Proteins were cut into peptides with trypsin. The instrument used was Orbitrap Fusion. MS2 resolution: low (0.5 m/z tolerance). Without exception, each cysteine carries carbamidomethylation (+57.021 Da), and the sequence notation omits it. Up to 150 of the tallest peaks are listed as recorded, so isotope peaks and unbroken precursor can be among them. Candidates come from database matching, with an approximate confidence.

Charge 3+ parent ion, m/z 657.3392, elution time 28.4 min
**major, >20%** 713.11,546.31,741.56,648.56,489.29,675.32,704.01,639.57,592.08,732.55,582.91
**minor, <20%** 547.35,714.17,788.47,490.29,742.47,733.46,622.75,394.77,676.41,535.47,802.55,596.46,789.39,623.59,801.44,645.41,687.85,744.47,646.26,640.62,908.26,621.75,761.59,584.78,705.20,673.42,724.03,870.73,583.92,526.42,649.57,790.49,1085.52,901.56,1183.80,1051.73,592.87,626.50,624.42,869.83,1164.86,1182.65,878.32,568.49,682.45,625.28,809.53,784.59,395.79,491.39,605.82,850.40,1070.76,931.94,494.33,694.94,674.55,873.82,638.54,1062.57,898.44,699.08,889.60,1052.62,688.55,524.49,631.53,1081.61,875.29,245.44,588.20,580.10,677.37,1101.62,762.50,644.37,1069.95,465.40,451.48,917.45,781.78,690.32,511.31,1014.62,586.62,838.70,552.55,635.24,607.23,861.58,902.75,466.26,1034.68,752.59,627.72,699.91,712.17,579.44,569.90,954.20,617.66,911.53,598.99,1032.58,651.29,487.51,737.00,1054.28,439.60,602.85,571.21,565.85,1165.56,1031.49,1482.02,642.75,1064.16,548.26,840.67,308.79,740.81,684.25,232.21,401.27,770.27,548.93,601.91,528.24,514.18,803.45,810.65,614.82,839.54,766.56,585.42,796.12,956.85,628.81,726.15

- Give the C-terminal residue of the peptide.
  Residue: arginine (R).

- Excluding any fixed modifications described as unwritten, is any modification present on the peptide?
  Negative.

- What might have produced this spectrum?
    ESGKLEGTPGLILEGPCGR	0.99

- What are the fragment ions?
  489.29 (y_4) | 546.31 (y_5) | 675.32 (y_6) | 788.47 (y_7) | 394.77 (y_7^2) | 901.56 (y_8) | 644.37 (b_6) | 802.55 (b_8) | 535.47 (b_11^2) | 1182.65 (b_12) | 592.08 (b_12^2) | 648.56 (b_13^2) | 713.11 (b_14^2) | 741.56 (b_15^2) | 582.91 (b_12-18^2) | 639.57 (b_13-18^2) | 704.01 (b_14-18^2) | 732.55 (b_15-18^2) | 673.42 (a_7) | 490.29 (y_4+i) | 547.35 (y_5+i) | 676.41 (y_6+i) | 789.39 (y_7+i) | 803.45 (b_8+i) | 902.75 (y_8+i)

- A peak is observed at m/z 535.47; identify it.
  At m/z 535.47 the ion is b_11^2, which denotes the first 11 residues (ESGKLEGTPGL), charge 2+.

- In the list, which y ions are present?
  y4, y5, y6, y7 and y8.

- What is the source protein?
  Phosphate propanoyltransferase (PTZ04_17065, A0ABT5USW4), residues 116 to 134; the same sequence is also encoded elsewhere (other genes: 2).